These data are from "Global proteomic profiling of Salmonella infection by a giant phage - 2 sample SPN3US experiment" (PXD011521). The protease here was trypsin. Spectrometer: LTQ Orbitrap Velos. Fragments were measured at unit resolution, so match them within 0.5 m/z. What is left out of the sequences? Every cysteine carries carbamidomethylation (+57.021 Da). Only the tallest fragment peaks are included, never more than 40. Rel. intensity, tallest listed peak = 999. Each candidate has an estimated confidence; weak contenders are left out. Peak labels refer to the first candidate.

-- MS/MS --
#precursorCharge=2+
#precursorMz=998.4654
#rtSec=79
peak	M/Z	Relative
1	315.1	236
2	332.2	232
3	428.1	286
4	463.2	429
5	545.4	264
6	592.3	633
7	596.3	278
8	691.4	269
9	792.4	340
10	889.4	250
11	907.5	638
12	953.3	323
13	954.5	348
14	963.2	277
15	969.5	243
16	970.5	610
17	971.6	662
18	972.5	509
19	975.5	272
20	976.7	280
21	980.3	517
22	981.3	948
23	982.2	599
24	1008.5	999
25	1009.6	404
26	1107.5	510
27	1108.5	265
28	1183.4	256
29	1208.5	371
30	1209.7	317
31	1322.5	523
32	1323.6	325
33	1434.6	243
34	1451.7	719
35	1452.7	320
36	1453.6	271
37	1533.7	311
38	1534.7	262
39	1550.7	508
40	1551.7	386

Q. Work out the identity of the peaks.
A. b3-H2O at 315.1; y3 at 332.2; b4-H2O at 428.1; y4 at 463.2; b5 at 545.4; y5 at 592.3; y6 at 691.4; y7 at 792.4; b8 at 889.4; y8 at 907.5; y9 at 1008.5; y9 13C at 1009.6; y10 at 1107.5; y10 13C at 1108.5; y11 at 1208.5; y11 13C at 1209.7; y12 at 1322.5; y12 13C at 1323.6; y13-NH3 at 1434.6; y13 at 1451.7; y13 13C at 1452.7; b14 at 1533.7; b14 13C at 1534.7; y14 at 1550.7; y14 13C at 1551.7

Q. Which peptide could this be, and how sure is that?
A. NMSIVENTVTDTVEMANK (confident)